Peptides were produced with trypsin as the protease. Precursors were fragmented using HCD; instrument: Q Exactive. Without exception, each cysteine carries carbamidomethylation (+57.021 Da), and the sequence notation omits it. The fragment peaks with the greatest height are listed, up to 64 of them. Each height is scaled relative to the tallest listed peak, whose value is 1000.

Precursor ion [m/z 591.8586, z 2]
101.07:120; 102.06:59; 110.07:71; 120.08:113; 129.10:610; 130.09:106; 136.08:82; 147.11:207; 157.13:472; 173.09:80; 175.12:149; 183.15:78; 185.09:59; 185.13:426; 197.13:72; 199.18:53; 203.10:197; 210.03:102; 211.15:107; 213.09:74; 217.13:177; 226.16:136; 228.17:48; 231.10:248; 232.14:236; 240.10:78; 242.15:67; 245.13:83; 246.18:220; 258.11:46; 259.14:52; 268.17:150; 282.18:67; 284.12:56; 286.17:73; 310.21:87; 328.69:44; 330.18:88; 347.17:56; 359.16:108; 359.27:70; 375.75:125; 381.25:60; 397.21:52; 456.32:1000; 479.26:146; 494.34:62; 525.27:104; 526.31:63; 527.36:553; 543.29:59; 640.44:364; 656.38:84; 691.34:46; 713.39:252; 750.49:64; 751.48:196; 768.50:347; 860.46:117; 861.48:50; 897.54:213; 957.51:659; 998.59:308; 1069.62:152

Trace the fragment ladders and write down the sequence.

The 2+ precursor ion, m/z 591.8586, has neutral mass 1181.703 Da.

y ladder from the C-terminus, baseline water + proton = 19.018:
y1 147.11: +128.09 = K
y2 246.18: +99.07 = V
y3 359.27: +113.09 = L/I
y4 456.32: +97.05 = P
y5 527.36: +71.04 = A
y6 640.44: +113.08 = L/I
y7 768.50: +128.06 = Q
y8 897.54: +129.04 = E
y9 998.59: +101.05 = T
y10 1069.62: +71.03 = A
The gap from the last y ion to the whole peptide (MH+) is 113.09, which corresponds to L/I

b series (read from the N-terminus; start 1.007, a proton):
b2 185.13: +184.12 = a gap (could be A + L/I, in either order)
b3 286.17: +101.04 = T

The peptide LATEQIAPLVK is the match, with a theoretical mass of 1181.702 Da. Caveat: nothing in these steps tells L from I.

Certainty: secure, 99%
Peak assignments: imm. Q (101.07) | imm. E (102.06) | y1-18 (129.10) | y1-17 (130.09) | y1 (147.11) | a2 (157.13) | AT internal (173.09) | PL-28 internal (183.15) | b2 (185.13) | TE-28 internal (203.10) | PL internal (211.15) | TE-18 internal (213.09) | y2-18 (228.17) | TE internal (231.10) | EQ-18 internal (240.10) | QI internal (242.15) | y2 (246.18) | EQ internal (258.11) | b3-18 (268.17) | IAP internal (282.18) | b3 (286.17) | PLV internal (310.21) | TEQ internal (359.16) | y3 (359.27) | APLV internal (381.25) | b4-18 (397.21) | y4 (456.32) | b5-18 (525.27) | y10-18^2 (526.31) | y5 (527.36) | y6 (640.44) | y7-17 (751.48) | y7 (768.50) | y8 (897.54) | y9 (998.59) | y10 (1069.62)